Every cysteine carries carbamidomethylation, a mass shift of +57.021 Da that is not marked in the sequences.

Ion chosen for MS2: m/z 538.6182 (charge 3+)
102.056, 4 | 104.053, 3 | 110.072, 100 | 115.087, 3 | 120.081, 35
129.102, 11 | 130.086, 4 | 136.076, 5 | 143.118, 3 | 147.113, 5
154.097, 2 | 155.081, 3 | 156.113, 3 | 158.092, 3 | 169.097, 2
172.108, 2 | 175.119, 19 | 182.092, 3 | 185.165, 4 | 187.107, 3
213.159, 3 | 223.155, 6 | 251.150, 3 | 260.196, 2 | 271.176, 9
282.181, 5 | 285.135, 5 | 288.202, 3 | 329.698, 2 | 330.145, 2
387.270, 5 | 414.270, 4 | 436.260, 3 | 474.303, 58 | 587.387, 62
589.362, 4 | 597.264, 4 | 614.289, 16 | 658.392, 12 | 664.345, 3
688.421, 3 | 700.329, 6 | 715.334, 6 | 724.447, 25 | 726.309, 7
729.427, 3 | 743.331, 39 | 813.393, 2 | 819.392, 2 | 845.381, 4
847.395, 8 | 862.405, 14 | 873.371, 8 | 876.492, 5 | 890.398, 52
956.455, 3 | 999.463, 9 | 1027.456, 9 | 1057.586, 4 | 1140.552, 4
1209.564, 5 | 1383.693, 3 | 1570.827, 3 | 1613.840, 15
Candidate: (+43.01)-GLREDEFHISVIR
Posterior probability: 85%
Next best: another sequence or form 15%
Chemical formula: C70H112N22O22 | Monoisotopic mass: 1612.8322 Da | Error: +0.4 ppm | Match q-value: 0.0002 | Protein match: Choline kinase alpha (CHKA, P35790) | Neutral mass: 1612.833 Da
Ion assignments:
102.056, 4 = imm. E | 104.053, 3 = ? | 110.072, 100 = imm. H | 115.087, 3 = ? | 120.081, 35 = imm. F
129.102, 11 = ? | 130.086, 4 = ? | 136.076, 5 = ? | 143.118, 3 = ? | 147.113, 5 = ?
154.097, 2 = ? | 155.081, 3 = ? | 156.113, 3 = ? | 158.092, 3 = y1-NH3 | 169.097, 2 = int. SV-H2O
172.108, 2 = ? | 175.119, 19 = y1 | 182.092, 3 = ? | 185.165, 4 = int. VI-CO | 187.107, 3 = int. SV
213.159, 3 = int. VI | 223.155, 6 = int. HI-CO | 251.150, 3 = int. HI | 260.196, 2 = ? | 271.176, 9 = y2-NH3
282.181, 5 = ? | 285.135, 5 = int. FH | 288.202, 3 = y2 | 329.698, 2 = ? | 330.145, 2 = ?
387.270, 5 = y3 | 414.270, 4 = ? | 436.260, 3 = y7++ | 474.303, 58 = y4 | 587.387, 62 = y5
589.362, 4 = ? | 597.264, 4 = b5-NH3 | 614.289, 16 = b5 | 658.392, 12 = ? | 664.345, 3 = ?
688.421, 3 = ? | 700.329, 6 = ? | 715.334, 6 = a6 | 724.447, 25 = y6 | 726.309, 7 = b6-NH3
729.427, 3 = ? | 743.331, 39 = b6 | 813.393, 2 = ? | 819.392, 2 = ? | 845.381, 4 = ?
847.395, 8 = ? | 862.405, 14 = a7 | 873.371, 8 = b7-NH3 | 876.492, 5 = ? | 890.398, 52 = b7
956.455, 3 = ? | 999.463, 9 = a8 | 1027.456, 9 = b8 | 1057.586, 4 = ? | 1140.552, 4 = b9
1209.564, 5 = b10-H2O | 1383.693, 3 = y11-NH3 | 1570.827, 3 = ? | 1613.840, 15 = precursor

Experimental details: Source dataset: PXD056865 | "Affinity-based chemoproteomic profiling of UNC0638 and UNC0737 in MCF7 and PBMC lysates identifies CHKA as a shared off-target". The sample was taken from Homo sapiens. Affinity-based chemoproteomics was used to find protein targets of the G9a/GLP inhibitor UNC0638 and its inactive control UNC0737. A biotinylated UNC0638 analogue on streptavidin beads enriched binders from MCF7 or PBMC lysates pre-incubated with DMSO, UNC0638 or UNC0737 as competitors. Experimental condition: strain: MCF7; material: whole cell lysate; extract: affinity pull-down on immobilised UNC0965 (biotinylated UNC0638). Cleaved with trypsin. Acquisition was done on Q Exactive. Fragments with a clear isotope pattern were recalculated as singly charged ions.